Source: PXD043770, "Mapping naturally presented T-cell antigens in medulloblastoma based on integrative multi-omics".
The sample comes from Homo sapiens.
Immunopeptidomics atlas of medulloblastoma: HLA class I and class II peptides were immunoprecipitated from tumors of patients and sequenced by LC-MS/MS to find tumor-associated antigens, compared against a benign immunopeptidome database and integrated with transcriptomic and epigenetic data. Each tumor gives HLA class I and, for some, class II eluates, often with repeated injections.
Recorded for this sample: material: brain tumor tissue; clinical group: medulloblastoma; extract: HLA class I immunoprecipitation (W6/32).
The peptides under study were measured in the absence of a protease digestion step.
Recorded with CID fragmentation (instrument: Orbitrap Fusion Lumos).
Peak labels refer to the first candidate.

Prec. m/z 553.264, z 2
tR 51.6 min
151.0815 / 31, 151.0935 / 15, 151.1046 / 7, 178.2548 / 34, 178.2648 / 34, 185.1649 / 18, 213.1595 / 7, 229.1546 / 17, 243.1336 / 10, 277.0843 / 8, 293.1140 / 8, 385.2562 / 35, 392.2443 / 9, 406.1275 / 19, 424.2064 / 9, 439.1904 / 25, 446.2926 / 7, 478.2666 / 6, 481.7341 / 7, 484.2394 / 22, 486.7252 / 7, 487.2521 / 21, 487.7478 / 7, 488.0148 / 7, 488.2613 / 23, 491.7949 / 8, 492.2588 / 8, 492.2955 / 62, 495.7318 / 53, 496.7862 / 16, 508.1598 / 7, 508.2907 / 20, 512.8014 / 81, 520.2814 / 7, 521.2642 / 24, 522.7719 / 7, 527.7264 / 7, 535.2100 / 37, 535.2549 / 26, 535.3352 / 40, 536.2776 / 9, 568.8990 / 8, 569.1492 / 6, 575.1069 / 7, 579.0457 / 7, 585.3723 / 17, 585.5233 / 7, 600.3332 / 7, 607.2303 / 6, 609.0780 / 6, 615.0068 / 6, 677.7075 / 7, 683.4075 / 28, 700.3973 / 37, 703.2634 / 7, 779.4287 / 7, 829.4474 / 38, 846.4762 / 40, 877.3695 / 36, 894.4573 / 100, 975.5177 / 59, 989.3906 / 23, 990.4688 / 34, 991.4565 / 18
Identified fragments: 229.1546 (y2) | 277.0843 (b2) | 385.2562 (y3) | 406.1275 (b3) | 439.1904 (b7++) | 486.7252 (b8-H2O++) | 495.7318 (b8++) | 521.2642 (parent-CH4SO++) | 585.3723 (y5) | 700.3973 (y6) | 703.2634 (b6-H2O) | 829.4474 (y7) | 877.3695 (b7)
Shortlist:
1. M[Oxidation]EEDSIRLP (near certain, 99%)
Modifications: oxidation on M1
Monoisotopic mass: 1104.5121 Da
Matched intensity: 25%
Bonds covered: 6 of 8
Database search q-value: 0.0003
Protein: Transcription factor ETV6 (ETV6, P41212)
Residues whose order the peaks leave open: M1-E2, S5-I6
Likely also present: VIDQKVYEI, charge 2, m/z 553.81; its peaks: 213.1595 (b2) | 424.2064 (y3) | 683.4075 (b6) | 779.4287 (y6) | 846.4762 (b7) | 894.4573 (y7) | 975.5177 (b8)